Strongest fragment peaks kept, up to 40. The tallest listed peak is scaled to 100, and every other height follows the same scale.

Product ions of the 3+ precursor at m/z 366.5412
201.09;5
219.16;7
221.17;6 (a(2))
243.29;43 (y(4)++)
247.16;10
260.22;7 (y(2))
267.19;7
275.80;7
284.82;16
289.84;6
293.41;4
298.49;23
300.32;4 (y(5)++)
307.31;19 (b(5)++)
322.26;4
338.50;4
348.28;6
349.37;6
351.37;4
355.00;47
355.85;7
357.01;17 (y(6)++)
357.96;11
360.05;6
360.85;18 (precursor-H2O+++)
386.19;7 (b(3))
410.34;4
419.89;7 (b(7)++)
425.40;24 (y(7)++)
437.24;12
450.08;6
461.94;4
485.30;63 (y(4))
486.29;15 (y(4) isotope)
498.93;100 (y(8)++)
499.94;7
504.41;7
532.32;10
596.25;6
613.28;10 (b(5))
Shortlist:
1) TFHINPQIK (secure)
Molecular formula: C51H80N14O13
Precursor error: -1.1 ppm
Matched intensity: 59%
Bond coverage: 6 of 8
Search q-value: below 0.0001
Residues the ladder does not order: P6-Q7, I8-K9

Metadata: The specimen is from Magallana gigas. Conditions of this sample: material: gill mitochondria; extract: phosphoprotein-enriched mitochondrial proteins. Protease: trypsin. The data were collected using CID fragmentation. Fragments were measured at unit resolution, so match them within 0.5 m/z.